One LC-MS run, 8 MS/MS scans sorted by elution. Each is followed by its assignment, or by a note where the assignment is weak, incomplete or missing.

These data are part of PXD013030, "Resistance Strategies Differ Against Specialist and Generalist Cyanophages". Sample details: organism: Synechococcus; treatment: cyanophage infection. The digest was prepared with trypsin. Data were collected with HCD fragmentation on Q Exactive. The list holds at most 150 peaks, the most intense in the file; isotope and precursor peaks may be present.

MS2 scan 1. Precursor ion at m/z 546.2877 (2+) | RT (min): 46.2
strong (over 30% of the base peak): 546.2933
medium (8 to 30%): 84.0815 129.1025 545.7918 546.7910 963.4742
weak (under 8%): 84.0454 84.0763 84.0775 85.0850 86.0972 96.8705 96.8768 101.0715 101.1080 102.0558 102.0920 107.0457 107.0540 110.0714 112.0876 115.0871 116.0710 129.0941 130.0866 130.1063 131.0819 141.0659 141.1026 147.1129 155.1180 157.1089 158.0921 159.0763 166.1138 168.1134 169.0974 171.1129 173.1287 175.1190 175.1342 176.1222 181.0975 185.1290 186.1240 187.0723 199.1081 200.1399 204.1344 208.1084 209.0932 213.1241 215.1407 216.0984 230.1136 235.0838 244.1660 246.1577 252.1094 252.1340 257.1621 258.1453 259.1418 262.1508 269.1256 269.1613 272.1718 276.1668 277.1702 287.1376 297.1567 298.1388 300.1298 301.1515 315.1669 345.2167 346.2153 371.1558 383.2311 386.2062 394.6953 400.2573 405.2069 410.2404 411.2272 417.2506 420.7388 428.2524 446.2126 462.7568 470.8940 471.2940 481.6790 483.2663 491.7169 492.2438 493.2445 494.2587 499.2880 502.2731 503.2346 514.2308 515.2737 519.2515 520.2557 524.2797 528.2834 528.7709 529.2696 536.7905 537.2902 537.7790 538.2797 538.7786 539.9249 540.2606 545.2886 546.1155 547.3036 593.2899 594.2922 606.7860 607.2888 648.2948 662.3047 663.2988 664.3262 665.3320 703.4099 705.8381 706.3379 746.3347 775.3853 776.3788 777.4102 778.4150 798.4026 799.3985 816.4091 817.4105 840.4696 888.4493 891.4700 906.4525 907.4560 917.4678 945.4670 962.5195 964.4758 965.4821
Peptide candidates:
1) KGEIATSETR: 99%
What each peak is: 175.1190: y1, 276.1668: y2, 405.2069: y3, 492.2438: y4, 593.2899: y5, 664.3262: y6, 777.4102: y7, 906.4525: y8, 963.4742: y9, 186.1240: b2, 315.1669: b3, 428.2524: b4, 499.2880: b5, 816.4091: b8, 157.1089: y1-18, 158.0921: y1-17, 259.1418: y2-17, 888.4493: y8-18, 945.4670: y9-18, 168.1134: b2-18, 169.0974: b2-17, 297.1567: b3-18, 298.1388: b3-17, 410.2404: b4-18, 411.2272: b4-17, 798.4026: b8-18, 101.1080: a1, 400.2573: a4, 471.2940: a5, 537.7790: precursor-17^2+, 159.0763: internal GE-28, 185.1290: internal IA, 187.0723: internal GE, 84.0454: immonium E-18, 84.0815: immonium K-17, 86.0972: immonium L/I, 102.0558: immonium E, 112.0876: immonium R-17, 85.0850: immonium K-17 isotope, 176.1222: y1 isotope, 277.1702: y2 isotope, 493.2445: y4 isotope, 538.2797: precursor-17^2+ isotope, 538.7786: precursor-17^2+ 2nd isotope, 594.2922: y5 isotope, 665.3320: y6 isotope, 778.4150: y7 isotope, 817.4105: b8 isotope, 907.4560: y8 isotope, 964.4758: y9 isotope, 965.4821: y9 2nd isotope

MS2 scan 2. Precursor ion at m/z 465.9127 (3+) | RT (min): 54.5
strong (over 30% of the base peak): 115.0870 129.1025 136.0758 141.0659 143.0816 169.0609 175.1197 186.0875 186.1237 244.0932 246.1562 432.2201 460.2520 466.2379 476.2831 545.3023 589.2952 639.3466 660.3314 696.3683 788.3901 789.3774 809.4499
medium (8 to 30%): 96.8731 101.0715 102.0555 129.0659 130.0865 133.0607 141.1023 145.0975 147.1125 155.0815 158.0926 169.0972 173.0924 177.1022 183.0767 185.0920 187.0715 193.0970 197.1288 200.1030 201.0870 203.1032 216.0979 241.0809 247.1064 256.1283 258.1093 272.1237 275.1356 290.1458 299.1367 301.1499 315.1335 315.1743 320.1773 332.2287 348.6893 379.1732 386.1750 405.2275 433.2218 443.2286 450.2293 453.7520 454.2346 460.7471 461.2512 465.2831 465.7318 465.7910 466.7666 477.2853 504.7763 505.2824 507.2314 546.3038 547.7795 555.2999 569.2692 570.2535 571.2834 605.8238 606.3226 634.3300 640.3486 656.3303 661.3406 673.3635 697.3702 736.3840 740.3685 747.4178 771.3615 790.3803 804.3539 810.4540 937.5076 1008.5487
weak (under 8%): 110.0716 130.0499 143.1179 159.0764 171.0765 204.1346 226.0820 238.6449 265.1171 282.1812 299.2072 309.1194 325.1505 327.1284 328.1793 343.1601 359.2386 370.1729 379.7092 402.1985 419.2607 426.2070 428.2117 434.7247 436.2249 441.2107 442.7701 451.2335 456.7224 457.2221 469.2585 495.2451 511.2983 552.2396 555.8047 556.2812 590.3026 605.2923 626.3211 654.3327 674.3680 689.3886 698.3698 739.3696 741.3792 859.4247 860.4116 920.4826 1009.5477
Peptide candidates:
1) ANTTAQIGYGSK(cam)K: 90%
What each peak is: 147.1125: y1, 332.2287: y2, 419.2607: y3, 476.2831: y4, 238.6449: y4^2+, 639.3466: y5, 320.1773: y5^2+, 696.3683: y6, 348.6893: y6^2+, 809.4499: y7, 405.2275: y7^2+, 937.5076: y8, 469.2585: y8^2+, 1008.5487: y9, 504.7763: y9^2+, 555.2999: y10^2+, 605.8238: y11^2+, 186.0875: b2, 129.1025: y1-18, 130.0865: y1-17, 920.4826: y8-17, 460.2520: y8-18^2+, 460.7471: y8-17^2+, 654.3327: y12-17^2+, 169.0609: b2-17, 370.1729: b4-18, 441.2107: b5-18, 569.2692: b6-18, 570.2535: b6-17, 739.3696: b8-18, 158.0926: a2, 301.1499: internal TAQ, 402.1985: internal TTAQ, 101.0715: immonium Q, 136.0758: immonium Y, 461.2512: y8-17^2+ isotope, 477.2853: y4 isotope, 505.2824: y9^2+ isotope, 555.8047: y10^2+ isotope, 606.3226: y11^2+ isotope, 640.3486: y5 isotope, 697.3702: y6 isotope, 698.3698: y6 2nd isotope, 810.4540: y7 isotope, 1009.5477: y9 isotope

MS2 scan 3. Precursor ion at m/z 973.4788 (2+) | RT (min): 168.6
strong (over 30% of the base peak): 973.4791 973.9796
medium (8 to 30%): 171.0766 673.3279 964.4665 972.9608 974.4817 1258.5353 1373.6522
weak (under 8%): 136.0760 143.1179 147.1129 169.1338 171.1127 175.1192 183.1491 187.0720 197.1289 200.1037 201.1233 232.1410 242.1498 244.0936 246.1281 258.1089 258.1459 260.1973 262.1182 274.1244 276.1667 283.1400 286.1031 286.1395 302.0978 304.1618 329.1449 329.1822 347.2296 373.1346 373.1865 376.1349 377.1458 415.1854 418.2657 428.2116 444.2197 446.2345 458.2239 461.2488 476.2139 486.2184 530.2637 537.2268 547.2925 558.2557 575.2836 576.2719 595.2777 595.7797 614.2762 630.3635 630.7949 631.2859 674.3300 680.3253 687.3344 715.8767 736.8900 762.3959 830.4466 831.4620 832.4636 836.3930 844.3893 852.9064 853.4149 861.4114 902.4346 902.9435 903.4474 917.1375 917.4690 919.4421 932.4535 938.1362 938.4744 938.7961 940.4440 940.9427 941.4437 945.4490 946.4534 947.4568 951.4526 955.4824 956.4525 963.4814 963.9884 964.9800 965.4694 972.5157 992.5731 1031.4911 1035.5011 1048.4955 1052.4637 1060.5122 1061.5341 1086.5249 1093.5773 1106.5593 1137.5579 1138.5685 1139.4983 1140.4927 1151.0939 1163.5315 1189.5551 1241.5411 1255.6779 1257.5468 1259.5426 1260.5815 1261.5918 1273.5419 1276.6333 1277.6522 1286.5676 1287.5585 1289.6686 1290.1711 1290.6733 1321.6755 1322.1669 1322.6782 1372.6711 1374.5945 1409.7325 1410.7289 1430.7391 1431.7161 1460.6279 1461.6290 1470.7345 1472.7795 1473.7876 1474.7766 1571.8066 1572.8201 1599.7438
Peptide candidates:
1) AAVSADSSGSFIGGGELASLK plus a sodium ion in place of a proton (+21.982 Da), site not determined: 40%
What each peak is: 147.1129: y1, 260.1973: y2, 347.2296: y3, 418.2657: y4, 831.4620: y9, 1409.7325: y15, 852.9064: y18^2+, 902.4346: y19^2+, 242.1498: b3, 329.1822: b4, 537.2268: b6, 1286.5676: b15, 1599.7438: b18, 844.3893: y18-17^2+, 964.4665: precursor-18^2+, 973.4791: precursor^2+, 832.4636: y9 isotope, 853.4149: y18^2+ isotope, 902.9435: y19^2+ isotope, 903.4474: y19^2+ 2nd isotope, 973.9796: precursor^2+ isotope, 974.4817: precursor^2+ 2nd isotope, 1410.7289: y15 isotope

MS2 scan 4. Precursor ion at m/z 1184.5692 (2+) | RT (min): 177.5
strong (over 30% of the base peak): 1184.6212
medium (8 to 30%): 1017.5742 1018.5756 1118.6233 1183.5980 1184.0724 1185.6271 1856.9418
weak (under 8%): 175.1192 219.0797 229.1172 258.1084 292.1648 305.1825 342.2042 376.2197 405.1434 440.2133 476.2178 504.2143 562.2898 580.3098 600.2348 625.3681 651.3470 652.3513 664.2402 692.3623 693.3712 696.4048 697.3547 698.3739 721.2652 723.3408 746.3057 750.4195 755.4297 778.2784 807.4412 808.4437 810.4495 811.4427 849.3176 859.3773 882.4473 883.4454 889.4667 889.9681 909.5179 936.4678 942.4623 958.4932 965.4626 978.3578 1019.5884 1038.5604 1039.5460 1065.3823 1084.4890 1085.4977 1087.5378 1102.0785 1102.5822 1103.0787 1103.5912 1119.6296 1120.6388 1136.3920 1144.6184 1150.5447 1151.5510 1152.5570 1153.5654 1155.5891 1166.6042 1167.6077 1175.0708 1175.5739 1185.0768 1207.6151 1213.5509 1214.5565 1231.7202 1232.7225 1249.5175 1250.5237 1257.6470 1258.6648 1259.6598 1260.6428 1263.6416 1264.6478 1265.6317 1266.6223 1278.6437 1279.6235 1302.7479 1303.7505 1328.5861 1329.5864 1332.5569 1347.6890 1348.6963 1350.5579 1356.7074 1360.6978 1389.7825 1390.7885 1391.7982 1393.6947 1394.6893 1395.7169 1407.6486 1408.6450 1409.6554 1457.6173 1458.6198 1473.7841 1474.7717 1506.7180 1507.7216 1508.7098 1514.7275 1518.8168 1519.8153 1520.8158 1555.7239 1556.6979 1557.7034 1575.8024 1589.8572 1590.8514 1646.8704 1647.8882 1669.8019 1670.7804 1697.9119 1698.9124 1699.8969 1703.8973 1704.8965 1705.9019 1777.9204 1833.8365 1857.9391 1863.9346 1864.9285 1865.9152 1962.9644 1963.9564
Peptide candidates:
1) ADAM(ox)VC(cam)GGAESAITPLGVAGFASAK via the M+1 peak: 99%
What each peak is: 305.1825: y3, 376.2197: y4, 580.3098: y6, 651.3470: y7, 750.4195: y8, 807.4412: y9, 1017.5742: y11, 1118.6233: y12, 1231.7202: y13, 1302.7479: y14, 1389.7825: y15, 1518.8168: y16, 1589.8572: y17, 1646.8704: y18, 1703.8973: y19, 1863.9346: y20, 258.1084: b3, 405.1434: b4, 504.2143: b5, 664.2402: b6, 721.2652: b7, 778.2784: b8, 849.3176: b9, 978.3578: b10, 1065.3823: b11, 1249.5175: b13, 1350.5579: b14, 562.2898: y6-18, 440.2133: b5-64, 1332.5569: b14-18, 476.2178: a5, 1175.0708: precursor-18^2+, 1184.0724: precursor^2+, 219.0797: internal AM(ox), 652.3513: y7 isotope, 808.4437: y9 isotope, 1018.5756: y11 isotope, 1119.6296: y12 isotope, 1120.6388: y12 2nd isotope, 1175.5739: precursor-18^2+ isotope, 1232.7225: y13 isotope, 1250.5237: b13 isotope, 1303.7505: y14 isotope, 1390.7885: y15 isotope, 1391.7982: y15 2nd isotope, 1519.8153: y16 isotope, 1520.8158: y16 2nd isotope, 1590.8514: y17 isotope, 1704.8965: y19 isotope, 1705.9019: y19 2nd isotope, 1864.9285: y20 isotope

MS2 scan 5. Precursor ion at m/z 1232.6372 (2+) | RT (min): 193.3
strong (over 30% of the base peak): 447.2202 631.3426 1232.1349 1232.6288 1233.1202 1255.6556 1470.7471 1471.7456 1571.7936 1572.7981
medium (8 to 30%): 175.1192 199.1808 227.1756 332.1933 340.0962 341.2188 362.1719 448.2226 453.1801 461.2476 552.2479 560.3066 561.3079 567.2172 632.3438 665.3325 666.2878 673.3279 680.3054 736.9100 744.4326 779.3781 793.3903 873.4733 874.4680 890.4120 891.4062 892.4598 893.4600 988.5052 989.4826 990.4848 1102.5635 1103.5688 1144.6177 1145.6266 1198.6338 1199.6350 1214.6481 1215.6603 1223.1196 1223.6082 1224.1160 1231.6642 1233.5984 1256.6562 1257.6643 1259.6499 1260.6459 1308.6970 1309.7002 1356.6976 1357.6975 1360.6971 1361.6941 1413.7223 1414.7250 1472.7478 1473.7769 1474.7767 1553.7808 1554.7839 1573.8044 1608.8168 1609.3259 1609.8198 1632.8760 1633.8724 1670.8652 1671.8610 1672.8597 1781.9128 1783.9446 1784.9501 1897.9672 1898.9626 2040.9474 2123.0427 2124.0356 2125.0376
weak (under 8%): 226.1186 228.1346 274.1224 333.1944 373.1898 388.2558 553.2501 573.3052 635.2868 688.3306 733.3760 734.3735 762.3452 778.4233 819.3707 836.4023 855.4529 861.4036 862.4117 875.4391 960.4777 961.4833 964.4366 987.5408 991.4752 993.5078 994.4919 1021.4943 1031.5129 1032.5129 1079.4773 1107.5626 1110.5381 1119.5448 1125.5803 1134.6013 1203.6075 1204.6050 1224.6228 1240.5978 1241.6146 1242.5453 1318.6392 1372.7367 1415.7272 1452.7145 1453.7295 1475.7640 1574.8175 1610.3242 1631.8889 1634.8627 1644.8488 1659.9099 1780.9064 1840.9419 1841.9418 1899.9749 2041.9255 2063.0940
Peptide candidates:
1) KAMLEDMAVLTN(deam)GQLITEDAGLK via the M+2 peak: 80%
What each peak is: 388.2558: y4, 733.3760: y7, 1144.6177: y11, 1259.6499: y12, 1360.6971: y13, 1473.7769: y14, 573.3052: b5, 688.3306: b6, 819.3707: b7, 890.4120: b8, 989.4826: b9, 1102.5635: b10, 1203.6075: b11, 1318.6392: b12, 778.4233: y15-17^2+, 862.4117: a8, 961.4833: a9, 1223.1196: precursor-17^2+, 734.3735: y7 isotope, 990.4848: b9 isotope, 1103.5688: b10 isotope, 1145.6266: y11 isotope, 1204.6050: b11 isotope, 1260.6459: y12 isotope, 1361.6941: y13 isotope, 1474.7767: y14 isotope

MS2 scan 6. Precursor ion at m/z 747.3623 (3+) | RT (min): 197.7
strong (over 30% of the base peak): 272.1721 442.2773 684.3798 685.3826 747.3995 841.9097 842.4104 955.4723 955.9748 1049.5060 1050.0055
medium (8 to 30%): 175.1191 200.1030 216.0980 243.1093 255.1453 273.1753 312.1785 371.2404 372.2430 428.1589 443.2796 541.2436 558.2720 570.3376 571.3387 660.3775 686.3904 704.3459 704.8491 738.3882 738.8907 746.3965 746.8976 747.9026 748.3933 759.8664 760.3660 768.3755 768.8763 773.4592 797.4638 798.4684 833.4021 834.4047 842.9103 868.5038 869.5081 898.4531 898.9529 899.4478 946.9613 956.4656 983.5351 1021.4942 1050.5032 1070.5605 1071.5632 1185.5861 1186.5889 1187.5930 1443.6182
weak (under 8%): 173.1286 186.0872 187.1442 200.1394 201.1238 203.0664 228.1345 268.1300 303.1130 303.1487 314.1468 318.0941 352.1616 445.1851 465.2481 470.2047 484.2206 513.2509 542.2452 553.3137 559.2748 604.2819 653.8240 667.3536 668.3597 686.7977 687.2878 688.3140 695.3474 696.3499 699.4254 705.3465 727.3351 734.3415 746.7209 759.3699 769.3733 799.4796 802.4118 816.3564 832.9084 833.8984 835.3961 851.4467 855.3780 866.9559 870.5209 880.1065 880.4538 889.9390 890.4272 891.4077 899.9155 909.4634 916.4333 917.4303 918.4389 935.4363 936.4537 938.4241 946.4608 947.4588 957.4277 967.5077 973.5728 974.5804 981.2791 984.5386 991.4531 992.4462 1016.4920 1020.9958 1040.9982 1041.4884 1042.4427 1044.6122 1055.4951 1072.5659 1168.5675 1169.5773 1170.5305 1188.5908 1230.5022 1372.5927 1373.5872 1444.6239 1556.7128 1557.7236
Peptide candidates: unidentified

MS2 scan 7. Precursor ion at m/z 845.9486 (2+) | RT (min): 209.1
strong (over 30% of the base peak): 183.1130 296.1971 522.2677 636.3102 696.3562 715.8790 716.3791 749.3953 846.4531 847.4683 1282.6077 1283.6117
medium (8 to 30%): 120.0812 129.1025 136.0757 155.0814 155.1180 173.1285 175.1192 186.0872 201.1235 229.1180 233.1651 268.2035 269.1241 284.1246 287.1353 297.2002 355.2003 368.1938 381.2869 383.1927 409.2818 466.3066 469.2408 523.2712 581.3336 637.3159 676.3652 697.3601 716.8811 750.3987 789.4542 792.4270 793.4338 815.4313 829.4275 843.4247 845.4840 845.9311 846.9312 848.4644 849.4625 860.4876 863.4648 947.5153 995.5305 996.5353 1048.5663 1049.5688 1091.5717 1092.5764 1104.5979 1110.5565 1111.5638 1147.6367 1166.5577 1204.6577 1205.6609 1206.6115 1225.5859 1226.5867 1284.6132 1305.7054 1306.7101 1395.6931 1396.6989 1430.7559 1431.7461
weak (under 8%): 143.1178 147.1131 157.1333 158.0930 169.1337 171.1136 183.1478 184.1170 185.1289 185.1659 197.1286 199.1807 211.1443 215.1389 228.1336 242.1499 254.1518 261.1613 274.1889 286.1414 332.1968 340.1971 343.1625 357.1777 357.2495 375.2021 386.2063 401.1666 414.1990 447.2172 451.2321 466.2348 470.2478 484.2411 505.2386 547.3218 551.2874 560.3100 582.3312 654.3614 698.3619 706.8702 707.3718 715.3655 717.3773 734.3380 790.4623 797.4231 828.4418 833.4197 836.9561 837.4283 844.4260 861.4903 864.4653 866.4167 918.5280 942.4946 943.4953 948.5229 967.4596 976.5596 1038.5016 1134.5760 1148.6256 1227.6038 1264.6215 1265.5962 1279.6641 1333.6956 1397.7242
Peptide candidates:
1) (+26)-VGLLGDDFVLNPSYR: 90%
What each peak is: 175.1192: y1, 522.2677: y4, 636.3102: y5, 749.3953: y6, 995.5305: y8, 1110.5565: y9, 1225.5859: y10, 1282.6077: y11, 1395.6931: y12, 183.1130: b2, 296.1971: b3, 409.2818: b4, 466.3066: b5, 581.3336: b6, 696.3562: b7, 843.4247: b8, 942.4946: b9, 158.0930: y1-17, 505.2386: y4-17, 155.1180: a2, 268.2035: a3, 381.2869: a4, 815.4313: a8, 837.4283: precursor-17^2+, 143.1178: internal GL-28, 171.1136: internal GL, 228.1336: internal LN, 286.1414: internal LGD, 401.1666: internal LGDD, 120.0812: immonium F, 136.0757: immonium Y, 184.1170: b2 isotope, 297.2002: b3 isotope, 523.2712: y4 isotope, 637.3159: y5 isotope, 697.3601: b7 isotope, 698.3619: b7 2nd isotope, 750.3987: y6 isotope, 844.4260: b8 isotope, 943.4953: b9 isotope, 996.5353: y8 isotope, 1111.5638: y9 isotope, 1226.5867: y10 isotope, 1283.6117: y11 isotope, 1284.6132: y11 2nd isotope, 1396.6989: y12 isotope

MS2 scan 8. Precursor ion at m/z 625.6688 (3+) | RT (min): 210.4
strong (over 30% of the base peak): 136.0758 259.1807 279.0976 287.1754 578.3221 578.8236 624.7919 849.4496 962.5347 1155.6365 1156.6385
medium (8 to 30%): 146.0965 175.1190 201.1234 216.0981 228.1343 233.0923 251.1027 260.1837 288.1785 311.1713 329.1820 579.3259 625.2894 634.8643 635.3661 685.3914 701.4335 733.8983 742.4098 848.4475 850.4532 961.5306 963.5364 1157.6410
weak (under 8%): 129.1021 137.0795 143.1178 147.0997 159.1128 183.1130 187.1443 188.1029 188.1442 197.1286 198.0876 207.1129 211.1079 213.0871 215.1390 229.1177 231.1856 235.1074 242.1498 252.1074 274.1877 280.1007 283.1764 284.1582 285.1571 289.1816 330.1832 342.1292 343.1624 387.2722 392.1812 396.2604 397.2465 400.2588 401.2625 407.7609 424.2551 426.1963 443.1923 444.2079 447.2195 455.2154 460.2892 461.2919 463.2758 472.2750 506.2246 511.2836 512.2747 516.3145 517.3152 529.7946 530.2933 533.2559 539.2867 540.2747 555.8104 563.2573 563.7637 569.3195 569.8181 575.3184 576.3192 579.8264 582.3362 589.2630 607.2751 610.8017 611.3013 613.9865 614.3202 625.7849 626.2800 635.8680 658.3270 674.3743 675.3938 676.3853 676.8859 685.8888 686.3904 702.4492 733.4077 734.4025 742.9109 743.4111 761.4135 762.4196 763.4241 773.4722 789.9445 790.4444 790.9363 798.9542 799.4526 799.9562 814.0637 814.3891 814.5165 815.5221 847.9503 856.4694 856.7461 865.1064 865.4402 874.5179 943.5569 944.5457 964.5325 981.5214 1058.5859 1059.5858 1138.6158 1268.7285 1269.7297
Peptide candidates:
1) YDLNTLPDELK(cam)ELVR: 75%
What each peak is: 175.1190: y1, 274.1877: y2, 387.2722: y3, 516.3145: y4, 701.4335: y5, 814.5165: y6, 407.7609: y6^2+, 943.5569: y7, 1058.5859: y8, 529.7946: y8^2+, 1155.6365: y9, 578.3221: y9^2+, 1268.7285: y10, 634.8643: y10^2+, 685.3914: y11^2+, 742.4098: y12^2+, 798.9542: y13^2+, 856.4694: y14^2+, 279.0976: b2, 392.1812: b3, 506.2246: b4, 607.2751: b5, 463.2758: y7-18^2+, 1138.6158: y9-17, 569.3195: y9-18^2+, 676.3853: y11-18^2+, 733.4077: y12-18^2+, 733.8983: y12-17^2+, 789.9445: y13-18^2+, 790.4444: y13-17^2+, 847.9503: y14-17^2+, 589.2630: b5-18, 251.1027: a2, 187.1443: internal TL-28, 188.1029: internal NT-28, 197.1286: internal TL-18, 198.0876: internal NT-18, 201.1234: internal DL-28, 213.0871: internal PD, 215.1390: internal TL, 216.0981: internal NT, 228.1343: internal LN, 229.1177: internal DL, 311.1713: internal LNT-18, 329.1820: internal LNT, 342.1292: internal PDE, 343.1624: internal DLN, 444.2079: internal DLNT, 455.2154: internal LPDE, 136.0758: immonium Y, 137.0795: immonium Y isotope, 252.1074: a2 isotope, 280.1007: b2 isotope, 330.1832: internal LNT isotope, 517.3152: y4 isotope, 530.2933: y8^2+ isotope, 569.8181: y9-18^2+ isotope, 578.8236: y9^2+ isotope, 579.3259: y9^2+ 2nd isotope, 579.8264: y9^2+ 3rd isotope, 635.3661: y10^2+ isotope, 635.8680: y10^2+ 2nd isotope, 676.8859: y11-18^2+ isotope, 685.8888: y11^2+ isotope, 686.3904: y11^2+ 2nd isotope, 734.4025: y12-17^2+ isotope, 742.9109: y12^2+ isotope, 743.4111: y12^2+ 2nd isotope, 799.4526: y13^2+ isotope, 799.9562: y13^2+ 2nd isotope, 815.5221: y6 isotope, 1059.5858: y8 isotope, 1156.6385: y9 isotope, 1157.6410: y9 2nd isotope, 1269.7297: y10 isotope